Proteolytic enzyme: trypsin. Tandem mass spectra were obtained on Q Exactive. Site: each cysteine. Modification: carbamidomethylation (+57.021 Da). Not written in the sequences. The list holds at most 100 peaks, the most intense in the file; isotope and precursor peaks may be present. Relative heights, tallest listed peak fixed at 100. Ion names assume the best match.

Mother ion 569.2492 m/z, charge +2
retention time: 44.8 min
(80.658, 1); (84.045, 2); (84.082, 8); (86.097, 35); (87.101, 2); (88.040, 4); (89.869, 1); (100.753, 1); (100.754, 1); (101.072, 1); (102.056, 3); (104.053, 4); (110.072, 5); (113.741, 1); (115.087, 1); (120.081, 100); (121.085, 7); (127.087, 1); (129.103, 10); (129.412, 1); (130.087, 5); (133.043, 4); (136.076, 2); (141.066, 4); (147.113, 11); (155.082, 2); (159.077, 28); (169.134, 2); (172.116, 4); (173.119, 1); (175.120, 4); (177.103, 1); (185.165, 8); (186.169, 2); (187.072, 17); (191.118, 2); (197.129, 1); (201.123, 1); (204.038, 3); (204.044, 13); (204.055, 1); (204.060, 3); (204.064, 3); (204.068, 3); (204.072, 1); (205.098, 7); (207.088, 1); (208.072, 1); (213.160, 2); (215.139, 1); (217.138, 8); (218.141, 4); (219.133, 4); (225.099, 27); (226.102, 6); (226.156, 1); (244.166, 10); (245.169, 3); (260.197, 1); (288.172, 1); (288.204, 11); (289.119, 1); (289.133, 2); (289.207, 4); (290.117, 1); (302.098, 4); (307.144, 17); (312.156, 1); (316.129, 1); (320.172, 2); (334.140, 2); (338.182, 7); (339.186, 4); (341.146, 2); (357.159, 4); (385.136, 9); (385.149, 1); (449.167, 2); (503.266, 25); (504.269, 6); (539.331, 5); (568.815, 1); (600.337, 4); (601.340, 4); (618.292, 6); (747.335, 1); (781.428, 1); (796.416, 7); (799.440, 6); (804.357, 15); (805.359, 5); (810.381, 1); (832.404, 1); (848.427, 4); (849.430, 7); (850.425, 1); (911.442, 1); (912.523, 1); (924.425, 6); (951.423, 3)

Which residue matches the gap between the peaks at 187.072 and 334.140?
Gap 147.068: phenylalanine (F), residue mass 147.068.

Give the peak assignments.
y1 +K 147.113, y2 +C 307.144, y4 +PV 503.266, y5 +D 618.292, y6 +E 747.335, y7 +G 804.357, y8 +F 951.423, b2 +DA 187.072, b3 +F 334.140, y1-H2O 129.103, y1-NH3 130.087, y2-H2O 289.133, y2-NH3 290.117, b3-H2O 316.129, a1 88.040, a2 159.077, internal PV-CO 169.134, internal FG-CO 177.103, internal PV 197.129, internal FG 205.098, internal GED 302.098, internal DPV 312.156, internal PVC 357.159, internal FGED 449.167, E-H2O immonium 84.045, K-NH3 immonium 84.082, E immonium 102.056, F immonium 120.081, C(cam) immonium 133.043, F immonium 13C 121.085, y4 13C 504.269, y7 13C 805.359

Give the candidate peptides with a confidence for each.
DAFGEDPVCK [confident]